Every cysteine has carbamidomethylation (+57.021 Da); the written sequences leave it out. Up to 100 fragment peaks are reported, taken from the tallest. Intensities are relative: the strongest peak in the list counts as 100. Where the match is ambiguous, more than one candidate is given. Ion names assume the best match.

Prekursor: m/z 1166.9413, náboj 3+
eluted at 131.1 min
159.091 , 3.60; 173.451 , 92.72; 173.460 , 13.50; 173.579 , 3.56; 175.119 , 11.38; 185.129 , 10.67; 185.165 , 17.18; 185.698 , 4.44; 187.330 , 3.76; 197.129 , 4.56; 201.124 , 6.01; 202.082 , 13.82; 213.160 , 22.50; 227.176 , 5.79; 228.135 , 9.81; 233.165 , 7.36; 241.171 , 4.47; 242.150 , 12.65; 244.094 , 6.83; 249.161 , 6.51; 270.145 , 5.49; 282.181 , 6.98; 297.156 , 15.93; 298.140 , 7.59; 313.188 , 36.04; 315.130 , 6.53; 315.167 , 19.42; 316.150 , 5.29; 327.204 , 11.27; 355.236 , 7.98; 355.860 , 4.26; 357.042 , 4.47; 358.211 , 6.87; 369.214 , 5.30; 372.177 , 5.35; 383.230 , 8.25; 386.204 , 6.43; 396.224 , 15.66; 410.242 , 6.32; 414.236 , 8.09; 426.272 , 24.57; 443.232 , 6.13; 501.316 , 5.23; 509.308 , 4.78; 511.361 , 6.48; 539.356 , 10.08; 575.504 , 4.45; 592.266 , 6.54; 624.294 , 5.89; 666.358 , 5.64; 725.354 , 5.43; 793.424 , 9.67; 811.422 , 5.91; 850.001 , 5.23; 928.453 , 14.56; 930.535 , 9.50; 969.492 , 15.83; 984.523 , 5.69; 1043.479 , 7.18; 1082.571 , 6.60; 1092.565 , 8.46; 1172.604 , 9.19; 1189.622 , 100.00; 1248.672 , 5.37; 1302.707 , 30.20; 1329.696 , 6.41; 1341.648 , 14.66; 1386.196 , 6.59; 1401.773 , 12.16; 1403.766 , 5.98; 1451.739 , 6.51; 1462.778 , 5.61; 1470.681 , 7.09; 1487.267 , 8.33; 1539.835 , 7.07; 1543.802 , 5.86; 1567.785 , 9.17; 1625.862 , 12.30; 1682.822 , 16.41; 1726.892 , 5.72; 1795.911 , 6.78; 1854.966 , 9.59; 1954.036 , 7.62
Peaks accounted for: y1 +R = 175.119, y4 +NLV = 501.316, y6 +YE = 793.424, y9 +GIE = 1092.565, y10 +P = 1189.622, y11 +I = 1302.707, y12 +V = 1401.773, y14 +SH = 1625.862, y16 +QT = 1854.966, y17 +V = 1954.036, y23^2 = 1329.696, b2 +VL = 213.160, b3 +N = 327.204, b4 +S = 414.236, y10-NH3 = 1172.604, b4-H2O = 396.224, b5-H2O = 509.308, a2 = 185.165, internal LNS-H2O = 297.156, internal ADQ = 315.130, internal LNS = 315.167, internal EEL = 372.177, internal NSLA = 386.204
Peptide: VLNSLADQGYEELIVQTSHVIPGIEYENLVR (confidence 0.70) or VLNSLADQGYEELLVQTSHVIPGIEYENLVR (confidence 0.25)
Leucine and isoleucine cannot be told apart here.
Precursor neutral mass: 3497.802 Da
Further peaks fit a co-eluting peptide: LYPNAQLGKDDLAMMQQLEGGALDFTFAETGR, 3+, precursor 1167.57. Ions: y8 = 928.453, y9 = 1043.479, y13 = 1341.648, y14 = 1470.681

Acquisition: Source species: Fusobacterium nucleatum subsp. nucleatum ATCC 23726. Sample conditions: strain: ATCC 23726; material: cells; genome: NZ_CP028109.1. The proteins underwent trypsin digestion. Which instrument and fragmentation? Orbitrap Fusion and HCD.